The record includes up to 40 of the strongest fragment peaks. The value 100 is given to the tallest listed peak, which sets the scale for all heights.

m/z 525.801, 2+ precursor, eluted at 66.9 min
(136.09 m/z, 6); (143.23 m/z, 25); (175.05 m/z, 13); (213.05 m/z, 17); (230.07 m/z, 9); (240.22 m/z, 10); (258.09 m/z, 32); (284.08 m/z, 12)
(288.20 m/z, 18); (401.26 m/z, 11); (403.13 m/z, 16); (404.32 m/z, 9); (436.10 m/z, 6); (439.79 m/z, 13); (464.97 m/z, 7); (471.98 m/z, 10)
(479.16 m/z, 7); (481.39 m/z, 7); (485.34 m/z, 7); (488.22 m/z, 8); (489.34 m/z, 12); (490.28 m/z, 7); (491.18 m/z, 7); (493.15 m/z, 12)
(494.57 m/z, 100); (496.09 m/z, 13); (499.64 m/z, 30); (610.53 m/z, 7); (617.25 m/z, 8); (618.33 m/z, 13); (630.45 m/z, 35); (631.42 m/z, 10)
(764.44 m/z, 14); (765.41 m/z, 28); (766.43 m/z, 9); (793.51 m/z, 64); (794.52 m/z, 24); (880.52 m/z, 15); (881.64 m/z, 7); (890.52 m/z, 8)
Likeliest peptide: [Carbamidomethyl]-LSYTQLLR (fairly confident, 85%)
Formula: C47H79N13O14
Protein match: Plectin (PLEC, Q15149)
Residues: 3992-3999
Order not shown by the fragments: T4-Q5
Fragment annotation: {"175.05": "y1", "288.20": "y2", "401.26": "y3", "630.45": "y5", "793.51": "y6", "880.52": "y7", "258.09": "b2", "240.22": "b2-H2O", "403.13": "b3-H2O", "143.23": "a1", "230.07": "a2", "136.09": "imm Y", "631.42": "y5 M+1", "794.52": "y6 M+1", "881.64": "y7 M+1"}

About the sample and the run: The sample material stems from Homo sapiens. Recorded for this sample: strain: 38HK (HPV38 E6/E7-transformed keratinocytes); material: nuclear protein extract; extract: tandem affinity purification (IgG then calmodulin). Digestion protease: trypsin. Fragment spectra were generated by CID and measured on LTQ Orbitrap Elite. MS2 resolution: low (0.5 m/z tolerance).